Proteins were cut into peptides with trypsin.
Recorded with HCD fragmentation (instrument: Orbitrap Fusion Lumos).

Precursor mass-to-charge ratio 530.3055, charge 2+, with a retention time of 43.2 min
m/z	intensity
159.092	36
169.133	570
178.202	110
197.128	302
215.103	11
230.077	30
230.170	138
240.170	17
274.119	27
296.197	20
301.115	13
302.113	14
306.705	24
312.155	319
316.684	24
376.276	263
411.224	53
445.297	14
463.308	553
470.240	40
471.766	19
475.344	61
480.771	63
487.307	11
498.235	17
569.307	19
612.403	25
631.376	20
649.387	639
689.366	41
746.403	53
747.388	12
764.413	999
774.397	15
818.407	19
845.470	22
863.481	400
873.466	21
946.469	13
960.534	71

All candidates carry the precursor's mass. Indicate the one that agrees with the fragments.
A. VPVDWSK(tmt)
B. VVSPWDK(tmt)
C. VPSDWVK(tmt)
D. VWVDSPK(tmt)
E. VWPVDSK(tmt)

Answer: A

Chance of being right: 0.99
Peak annotations: {"159.092": "W immonium", "169.133": "a2", "197.128": "b2", "215.103": "internal-VD", "230.170": "tag ion", "274.119": "internal-WS", "296.197": "b3", "302.113": "internal-DW", "312.155": "internal-PVD", "376.276": "y1", "411.224": "b4", "445.297": "y2-H2O", "463.308": "y2", "471.766": "y6-H2O^2", "480.771": "y6^2", "498.235": "internal-PVDW", "631.376": "y3-H2O", "649.387": "y3", "746.403": "y4-H2O", "747.388": "y4-NH3", "764.413": "y4", "845.470": "y5-H2O", "863.481": "y5", "960.534": "y6"}